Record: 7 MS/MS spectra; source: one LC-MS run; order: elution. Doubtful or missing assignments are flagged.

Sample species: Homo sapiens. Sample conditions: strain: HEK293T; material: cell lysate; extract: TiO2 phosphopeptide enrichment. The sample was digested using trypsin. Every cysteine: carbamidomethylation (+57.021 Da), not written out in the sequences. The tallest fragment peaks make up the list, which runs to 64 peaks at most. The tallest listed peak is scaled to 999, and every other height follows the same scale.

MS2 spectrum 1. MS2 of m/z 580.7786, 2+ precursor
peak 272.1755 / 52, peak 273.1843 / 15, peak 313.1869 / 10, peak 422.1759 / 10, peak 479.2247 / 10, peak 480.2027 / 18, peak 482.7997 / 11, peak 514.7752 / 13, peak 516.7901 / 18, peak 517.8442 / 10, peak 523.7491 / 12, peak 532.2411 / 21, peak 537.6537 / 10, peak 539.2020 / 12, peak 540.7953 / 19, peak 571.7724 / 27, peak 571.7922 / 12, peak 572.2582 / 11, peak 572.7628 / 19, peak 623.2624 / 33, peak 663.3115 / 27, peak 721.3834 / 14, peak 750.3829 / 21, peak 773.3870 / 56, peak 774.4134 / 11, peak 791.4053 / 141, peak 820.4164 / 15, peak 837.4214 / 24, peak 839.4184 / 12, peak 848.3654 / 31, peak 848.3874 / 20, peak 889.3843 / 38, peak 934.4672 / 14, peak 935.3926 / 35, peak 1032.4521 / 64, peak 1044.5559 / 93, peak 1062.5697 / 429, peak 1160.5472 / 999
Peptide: KPSPQPSS(+79.97)PR
Assignment confidence: 90%
Close rivals: KPSPQPS(+79.97)SPR (prob. 10%)
Formula: C46H78N15O18P
Protein match: Cyclin-K (CCNK, O75909)
Labelled peaks for the leading candidate: [(272.18, "y2"), (313.19, "b3"), (571.77, "precursor-H2O++"), (572.26, "precursor-NH3++"), (623.26, "y5"), (750.38, "y7-H3PO4"), (791.41, "b8-H3PO4"), (837.42, "y8-H3PO4"), (848.37, "y7"), (889.38, "b8"), (934.47, "y9-H3PO4"), (935.39, "y8"), (1032.45, "y9"), (1160.55, "precursor")]

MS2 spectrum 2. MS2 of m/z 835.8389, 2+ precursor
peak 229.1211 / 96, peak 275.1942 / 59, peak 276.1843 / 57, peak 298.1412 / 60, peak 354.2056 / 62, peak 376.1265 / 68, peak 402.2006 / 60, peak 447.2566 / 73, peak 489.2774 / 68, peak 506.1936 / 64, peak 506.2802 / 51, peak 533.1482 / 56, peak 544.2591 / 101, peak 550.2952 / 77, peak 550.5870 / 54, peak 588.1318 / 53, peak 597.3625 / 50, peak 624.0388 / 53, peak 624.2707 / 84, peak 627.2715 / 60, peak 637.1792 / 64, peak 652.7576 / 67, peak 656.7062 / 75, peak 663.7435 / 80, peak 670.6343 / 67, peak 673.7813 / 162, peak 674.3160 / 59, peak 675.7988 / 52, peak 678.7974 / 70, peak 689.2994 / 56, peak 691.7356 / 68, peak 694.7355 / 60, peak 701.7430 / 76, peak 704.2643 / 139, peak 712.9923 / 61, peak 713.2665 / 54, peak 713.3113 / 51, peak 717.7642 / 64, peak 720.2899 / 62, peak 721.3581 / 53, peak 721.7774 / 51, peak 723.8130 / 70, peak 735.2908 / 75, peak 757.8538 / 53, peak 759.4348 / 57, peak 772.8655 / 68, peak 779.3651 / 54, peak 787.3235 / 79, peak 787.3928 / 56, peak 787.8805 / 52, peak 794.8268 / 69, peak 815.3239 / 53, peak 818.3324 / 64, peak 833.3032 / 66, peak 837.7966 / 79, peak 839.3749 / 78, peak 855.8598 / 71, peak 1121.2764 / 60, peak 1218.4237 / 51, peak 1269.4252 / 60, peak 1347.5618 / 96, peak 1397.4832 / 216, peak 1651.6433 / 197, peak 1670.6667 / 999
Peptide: VEVDTFM(+15.99)EAY(+79.97)DQK
Assignment confidence: 90%
Formula: C69H104N15O29PS
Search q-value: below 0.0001
Protein match: Ribosomal RNA-processing protein 7 homolog A (RRP7A, Q9Y3A4)
Labelled peaks: [(544.26, "b5"), (704.26, "y5"), (713.27, "y11-NH3++"), (721.78, "y11++"), (833.30, "y6"), (1670.67, "precursor")]

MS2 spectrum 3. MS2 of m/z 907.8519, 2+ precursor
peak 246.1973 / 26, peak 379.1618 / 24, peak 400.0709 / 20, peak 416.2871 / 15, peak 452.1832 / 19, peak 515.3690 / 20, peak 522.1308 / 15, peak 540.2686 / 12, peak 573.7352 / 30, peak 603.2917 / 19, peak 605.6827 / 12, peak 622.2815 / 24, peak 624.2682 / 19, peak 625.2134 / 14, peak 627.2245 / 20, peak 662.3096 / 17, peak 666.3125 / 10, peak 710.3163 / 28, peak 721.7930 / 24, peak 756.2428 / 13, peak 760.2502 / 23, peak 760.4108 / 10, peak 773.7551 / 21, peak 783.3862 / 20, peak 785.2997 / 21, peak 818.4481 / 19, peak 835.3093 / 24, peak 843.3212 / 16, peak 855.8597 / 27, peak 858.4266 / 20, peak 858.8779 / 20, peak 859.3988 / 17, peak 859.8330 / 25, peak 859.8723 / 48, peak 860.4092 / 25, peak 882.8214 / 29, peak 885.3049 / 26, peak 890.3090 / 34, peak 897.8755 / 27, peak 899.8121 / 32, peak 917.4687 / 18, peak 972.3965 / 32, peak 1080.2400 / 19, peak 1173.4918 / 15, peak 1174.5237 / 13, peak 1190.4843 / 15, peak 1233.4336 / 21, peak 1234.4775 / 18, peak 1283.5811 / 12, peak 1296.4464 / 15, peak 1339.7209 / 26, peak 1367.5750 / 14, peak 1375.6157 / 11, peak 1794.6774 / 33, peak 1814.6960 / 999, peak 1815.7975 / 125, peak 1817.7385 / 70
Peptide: (+42.01)-SDQDHSMDEMT(+79.97)AVVK
Assignment confidence: 60%
Close rivals: (+42.01)-SDQDHS(+79.97)MDEMTAVVK (prob. 30%)
Protein match: Transcription factor Sp1 (SP1, P08047)
Labelled peaks for the leading candidate: [(416.29, "y4"), (625.21, "b5"), (710.32, "y6-H2O"), (721.79, "y12++"), (843.32, "y14++"), (858.88, "precursor-H3PO4++"), (972.40, "y8"), (1190.48, "y10"), (1814.70, "precursor")]

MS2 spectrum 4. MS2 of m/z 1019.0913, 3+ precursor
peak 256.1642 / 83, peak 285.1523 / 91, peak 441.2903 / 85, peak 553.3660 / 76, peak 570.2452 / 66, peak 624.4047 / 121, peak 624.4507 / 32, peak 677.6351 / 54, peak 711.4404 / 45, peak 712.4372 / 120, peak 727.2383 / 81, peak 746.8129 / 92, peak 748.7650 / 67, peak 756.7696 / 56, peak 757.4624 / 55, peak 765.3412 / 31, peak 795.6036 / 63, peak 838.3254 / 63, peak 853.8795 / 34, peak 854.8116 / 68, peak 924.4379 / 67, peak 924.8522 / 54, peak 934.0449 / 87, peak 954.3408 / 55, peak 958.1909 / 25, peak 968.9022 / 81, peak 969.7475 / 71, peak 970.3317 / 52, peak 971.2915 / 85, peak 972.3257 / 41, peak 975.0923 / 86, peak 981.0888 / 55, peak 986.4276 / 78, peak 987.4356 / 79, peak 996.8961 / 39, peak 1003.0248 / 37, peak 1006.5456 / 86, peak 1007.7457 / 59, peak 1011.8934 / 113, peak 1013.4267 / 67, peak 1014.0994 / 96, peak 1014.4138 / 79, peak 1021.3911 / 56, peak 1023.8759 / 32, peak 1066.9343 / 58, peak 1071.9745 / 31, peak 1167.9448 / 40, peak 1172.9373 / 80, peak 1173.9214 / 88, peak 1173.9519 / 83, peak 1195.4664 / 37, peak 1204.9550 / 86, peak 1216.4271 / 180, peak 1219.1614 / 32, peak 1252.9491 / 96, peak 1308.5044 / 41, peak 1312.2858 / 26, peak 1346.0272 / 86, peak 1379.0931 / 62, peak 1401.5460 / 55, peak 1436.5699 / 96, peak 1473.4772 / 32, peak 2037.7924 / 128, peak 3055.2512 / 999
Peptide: LAALALASSENSSS(+79.97)T(+79.97)PEECEEMSEKPK
Assignment confidence: 10%
Close rivals: LAALALASSENSS(+79.97)ST(+79.97)PEECEEMSEKPK (prob. 10%); LAALALASSENS(+79.97)SST(+79.97)PEECEEMSEKPK (prob. 5%); LAALALASS(+79.97)ENSSST(+79.97)PEECEEMSEKPK (prob. 5%)
Labelled peaks for the leading candidate: [(256.16, "b3"), (553.37, "b6"), (624.40, "b7"), (711.44, "b8"), (746.81, "y12++"), (986.43, "precursor-H3PO4+++"), (1013.43, "precursor-NH3+++"), (1172.94, "y19++"), (1216.43, "y20++"), (1308.50, "y22++"), (3055.25, "precursor")]

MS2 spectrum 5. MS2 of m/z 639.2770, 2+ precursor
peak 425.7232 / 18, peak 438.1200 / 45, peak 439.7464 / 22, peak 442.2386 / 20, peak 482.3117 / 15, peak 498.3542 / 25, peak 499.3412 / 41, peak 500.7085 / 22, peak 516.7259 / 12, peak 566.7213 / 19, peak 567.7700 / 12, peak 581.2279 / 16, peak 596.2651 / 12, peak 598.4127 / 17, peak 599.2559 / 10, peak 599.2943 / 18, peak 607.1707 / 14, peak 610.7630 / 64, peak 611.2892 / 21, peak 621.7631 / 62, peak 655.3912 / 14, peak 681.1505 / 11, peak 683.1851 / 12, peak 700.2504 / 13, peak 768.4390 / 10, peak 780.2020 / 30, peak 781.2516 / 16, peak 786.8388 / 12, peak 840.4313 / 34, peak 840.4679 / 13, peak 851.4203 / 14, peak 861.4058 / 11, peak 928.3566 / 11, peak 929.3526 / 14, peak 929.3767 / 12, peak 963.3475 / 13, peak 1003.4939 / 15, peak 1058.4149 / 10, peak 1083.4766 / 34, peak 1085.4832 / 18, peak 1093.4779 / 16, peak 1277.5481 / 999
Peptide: GHY(+79.97)Y(+79.97)VPLLR
Assignment confidence: 90%
Formula: C54H82N14O18P2
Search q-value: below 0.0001
Protein match: Ankyrin repeat and LEM domain-containing protein 2 (ANKLE2, Q86XL3)
Labelled peaks: [(438.12, "b3"), (610.76, "y8++"), (681.15, "b4"), (780.20, "b5"), (840.43, "y6"), (1083.48, "y7"), (1277.55, "precursor")]

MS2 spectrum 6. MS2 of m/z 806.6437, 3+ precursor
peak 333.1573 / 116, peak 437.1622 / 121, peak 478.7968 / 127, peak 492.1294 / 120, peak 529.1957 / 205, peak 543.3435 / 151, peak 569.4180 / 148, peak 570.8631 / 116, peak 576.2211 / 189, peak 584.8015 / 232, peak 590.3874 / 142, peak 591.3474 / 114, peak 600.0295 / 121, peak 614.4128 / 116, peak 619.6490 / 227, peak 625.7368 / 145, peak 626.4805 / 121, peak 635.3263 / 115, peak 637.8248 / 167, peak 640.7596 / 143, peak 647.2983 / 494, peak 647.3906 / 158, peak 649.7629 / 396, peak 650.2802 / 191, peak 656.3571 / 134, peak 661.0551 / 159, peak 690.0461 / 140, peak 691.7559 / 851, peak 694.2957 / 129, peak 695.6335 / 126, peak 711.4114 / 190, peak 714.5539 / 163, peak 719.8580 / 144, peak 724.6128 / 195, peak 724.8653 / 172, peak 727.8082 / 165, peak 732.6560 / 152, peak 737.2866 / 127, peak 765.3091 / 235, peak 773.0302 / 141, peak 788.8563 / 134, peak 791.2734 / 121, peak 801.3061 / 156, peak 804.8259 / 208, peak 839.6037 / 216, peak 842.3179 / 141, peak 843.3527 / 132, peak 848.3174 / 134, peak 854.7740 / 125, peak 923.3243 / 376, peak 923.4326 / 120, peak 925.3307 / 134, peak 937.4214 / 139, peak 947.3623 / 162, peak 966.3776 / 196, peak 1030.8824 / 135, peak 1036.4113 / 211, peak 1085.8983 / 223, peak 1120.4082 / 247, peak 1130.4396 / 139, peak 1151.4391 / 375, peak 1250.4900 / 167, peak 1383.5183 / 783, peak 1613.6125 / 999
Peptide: RSAAEMY(+79.97)GSSFDLDY(+79.97)DFQR
Assignment confidence: 90%
Formula: C98H142N26O40P2S
Protein match: Isoform C1 of Heterogeneous nuclear ribonucleoproteins C1/C2 (HNRNPC, P07910-2)
Labelled peaks: [(437.16, "int(SSFD)"), (576.22, "y8++"), (625.74, "b11-NH3++"), (640.76, "y9-H2O++"), (649.76, "y9++"), (691.76, "b12++"), (765.31, "y12++"), (791.27, "y5-NH3"), (923.32, "y6"), (1036.41, "y7"), (1120.41, "b10"), (1151.44, "y8")]

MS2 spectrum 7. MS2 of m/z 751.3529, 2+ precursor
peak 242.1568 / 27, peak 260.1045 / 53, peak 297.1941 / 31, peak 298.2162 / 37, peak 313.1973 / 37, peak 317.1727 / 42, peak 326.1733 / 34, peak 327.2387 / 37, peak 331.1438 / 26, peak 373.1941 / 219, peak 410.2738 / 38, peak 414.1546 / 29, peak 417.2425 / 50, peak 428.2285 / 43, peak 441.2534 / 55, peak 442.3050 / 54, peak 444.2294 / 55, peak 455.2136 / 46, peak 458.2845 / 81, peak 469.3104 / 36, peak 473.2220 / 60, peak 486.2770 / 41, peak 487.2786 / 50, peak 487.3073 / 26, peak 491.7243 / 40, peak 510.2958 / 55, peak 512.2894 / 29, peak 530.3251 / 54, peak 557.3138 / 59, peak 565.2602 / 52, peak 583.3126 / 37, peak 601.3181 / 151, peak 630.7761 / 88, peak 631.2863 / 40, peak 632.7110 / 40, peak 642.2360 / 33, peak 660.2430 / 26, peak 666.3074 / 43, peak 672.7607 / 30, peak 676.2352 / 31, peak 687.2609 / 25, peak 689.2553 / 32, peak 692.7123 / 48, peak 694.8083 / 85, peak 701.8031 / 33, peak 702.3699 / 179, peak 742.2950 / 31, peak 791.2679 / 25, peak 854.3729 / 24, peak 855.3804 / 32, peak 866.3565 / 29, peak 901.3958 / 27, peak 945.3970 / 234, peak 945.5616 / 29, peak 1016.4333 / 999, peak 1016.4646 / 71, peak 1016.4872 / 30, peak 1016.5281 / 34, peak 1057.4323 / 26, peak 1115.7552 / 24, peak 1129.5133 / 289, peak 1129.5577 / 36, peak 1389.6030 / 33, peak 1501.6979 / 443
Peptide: IGAMLAY(+79.97)TPLDEK
Assignment confidence: 99%
Formula: C64H105N14O23PS
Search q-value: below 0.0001
Labelled peaks: [(260.10, "int(GAM)"), (326.17, "int(PLD)"), (373.19, "b4"), (455.21, "int(PLDE)"), (486.28, "b5"), (557.31, "b6"), (565.26, "y9++"), (583.31, "y5-H2O"), (601.32, "y5"), (630.78, "y10++"), (666.31, "y11++"), (694.81, "y12++"), (702.37, "y6"), (901.40, "b8"), (945.40, "y7"), (1016.43, "y8"), (1129.51, "y9"), (1501.70, "precursor")]